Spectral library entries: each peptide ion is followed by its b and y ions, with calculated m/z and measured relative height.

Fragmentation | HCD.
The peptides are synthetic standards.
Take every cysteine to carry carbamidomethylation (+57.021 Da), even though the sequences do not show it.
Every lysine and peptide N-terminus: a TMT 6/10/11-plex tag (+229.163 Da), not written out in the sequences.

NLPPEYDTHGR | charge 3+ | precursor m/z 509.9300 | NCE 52
175.119(12%) (y1) | 185.103(4%) (y3^2)
232.140(10%) (y2) | 344.213(100%) (b1)
369.199(5%) (y3) | 457.297(63%) (b2)
470.247(12%) (y4) | 554.350(1%) (b3)
585.274(4%) (y5) | 748.337(2%) (y6)

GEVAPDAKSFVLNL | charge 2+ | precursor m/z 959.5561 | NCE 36
287.192(12%) (b1) | 416.234(71%) (b2)
515.303(60%) (b3) | 586.340(61%) (b4)
613.861(39%) (b8^2) | 657.377(35%) (b9^2)
730.911(72%) (b10^2) | 780.445(100%) (b11^2)
798.419(53%) (b6) | 836.987(45%) (b12^2)
894.009(46%) (b13^2) | 1120.693(20%) (y8)
1332.772(18%) (y10) | 1403.810(12%) (y11)

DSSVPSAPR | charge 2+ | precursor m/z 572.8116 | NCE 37
175.119(14%) (y1) | 272.172(15%) (y2)
343.209(4%) (y3) | 345.197(22%) (b1)
430.241(2%) (y4) | 432.229(8%) (b2)
519.261(42%) (b3) | 527.294(35%) (y5)
618.330(100%) (b4) | 626.362(9%) (y6)
713.394(12%) (y7) | 715.382(4%) (b5)
800.426(69%) (y8) | 802.414(32%) (b6)
873.452(31%) (b7)

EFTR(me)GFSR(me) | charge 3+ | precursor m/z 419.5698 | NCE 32
189.135(44%) (y1) | 212.121(3%) (y3^2)
276.167(23%) (y2) | 325.690(5%) (y5^2)
359.213(47%) (b1) | 376.214(7%) (y6^2)
417.737(7%) (b5^2) | 423.235(17%) (y3)
449.748(36%) (y7^2) | 480.257(100%) (y4)
506.281(42%) (b2) | 534.787(21%) (b7^2)
607.329(26%) (b3)